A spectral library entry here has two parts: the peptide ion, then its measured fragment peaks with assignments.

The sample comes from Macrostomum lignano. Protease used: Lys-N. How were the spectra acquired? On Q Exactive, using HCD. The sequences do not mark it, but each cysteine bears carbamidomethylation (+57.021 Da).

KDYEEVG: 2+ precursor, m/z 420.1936
'101.07' '64'
'101.11' '92' a1
'102.06' '735' Imm-E
'110.07' '693'
'110.10' '70'
'112.09' '94'
'115.09' '108'
'116.07' '242'
'120.08' '172'
'127.09' '139'
'129.10' '784'
'130.05' '215'
'136.08' '749' Imm-Y
'138.09' '67'
'155.08' '69'
'155.12' '299'
'156.08' '244'
'165.06' '74'
'175.11' '522' y2
'175.12' '150'
'182.08' '88'
'183.11' '257'
'183.15' '72'
'195.11' '387'
'201.12' '124'
'203.12' '66'
'209.09' '78'
'211.11' '60'
'211.23' '143'
'212.14' '199'
'213.09' '154'
'213.12' '315'
'219.12' '303'
'226.12' '243' b2-H2O
'227.10' '79' b2-NH3
'229.12' '61'
'241.08' '200'
'244.13' '560' b2
'246.13' '415'
'251.10' '194'
'253.13' '65'
'259.09' '177'
'265.12' '135'
'279.10' '180'
'293.11' '254'
'294.14' '54'
'306.15' '73'
'310.14' '90'
'311.17' '187'
'311.51' '88'
'314.66' '307'
'328.15' '59'
'337.15' '297'
'343.66' '72'
'350.67' '54'
'351.16' '55'
'352.17' '79'
'355.16' '592'
'365.53' '222'
'365.86' '173'
'366.20' '64'
'373.17' '163'
'380.68' '199'
'389.18' '157' b3-H2O
'405.22' '54'
'407.19' '380' b3
'408.14' '132' int DYE
'422.16' '174' int YEE
'428.22' '64'
'434.74' '60'
'437.22' '376'
'440.70' '73'
'449.21' '119'
'466.20' '97'
'472.22' '63'
'473.20' '105'
'479.76' '64'
'484.20' '143'
'486.75' '70'
'490.23' '129'
'491.75' '143'
'492.25' '155'
'500.21' '105'
'502.21' '55'
'505.75' '141'
'508.24' '60' a4
'509.25' '72'
'516.27' '80'
'518.23' '454' b4-H2O
'536.24' '510' b4
'537.18' '84' int DYEE
'560.28' '73'
'560.78' '88'
'565.79' '82'
'619.28' '69'
'620.26' '54'
'629.26' '128'
'637.28' '197' a5
'647.27' '413' b5-H2O
'665.28' '999' b5
Confidence: 0.95

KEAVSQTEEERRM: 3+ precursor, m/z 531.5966
'101.07' '56' Imm-Q
'101.11' '62' a1
'102.06' '79' Imm-E
'110.07' '120'
'112.09' '94' Imm-R-NH3
'115.09' '47'
'116.07' '63'
'120.08' '32'
'129.10' '999'
'130.05' '42'
'136.08' '59'
'143.12' '59'
'147.08' '30'
'155.12' '33'
'156.08' '33'
'157.11' '35'
'158.09' '27'
'171.11' '46'
'173.09' '30'
'175.12' '219'
'195.11' '43'
'197.13' '27'
'201.09' '75'
'201.12' '61'
'203.10' '47'
'210.56' '121'
'213.12' '88'
'215.14' '30'
'216.10' '37'
'226.12' '73'
'227.10' '46'
'231.63' '34' y3++
'240.13' '119' b2-H2O
'241.12' '62' b2-NH3
'244.13' '47'
'250.14' '25'
'258.14' '39' b2
'258.65' '251'
'296.15' '38' y4++
'306.16' '28' y2
'312.16' '31' b3-NH3
'360.20' '71'
'369.53' '66'
'450.24' '571'
'462.26' '58' y3
'482.24' '48'
'482.91' '33'
'487.92' '28'
'488.58' '78'
'499.28' '67'
'501.78' '39'
'501.95' '33'
'509.46' '28'
'509.62' '28'
'516.30' '36'
'517.75' '53'
'519.60' '38'
'519.93' '110'
'523.78' '26'
'525.28' '108'
'525.61' '375'
'528.28' '26'
'545.28' '139'
'553.79' '44'
'567.28' '39'
'574.27' '30'
'583.27' '155' y9++
'588.30' '28'
'596.81' '43'
'602.80' '166'
'609.80' '127'
'618.32' '32'
'632.80' '140' y10++
'644.84' '37'
'645.33' '27'
'654.32' '48'
'657.34' '36'
'658.32' '46'
'666.35' '123'
'667.32' '293'
'668.32' '669' y11++
'674.86' '50'
'702.36' '68'
'709.36' '26'
'709.86' '41'
'711.36' '40'
'714.85' '26'
'715.35' '36'
'718.37' '66'
'718.87' '67'
'723.37' '57'
'723.86' '275'
'731.84' '74'
'732.37' '53'
'732.84' '659' y12++
'737.83' '43'
'833.41' '27'
'933.40' '45' y7-NH3
'1076.54' '39'
'1148.50' '47' y9-NH3
Confidence: 0.99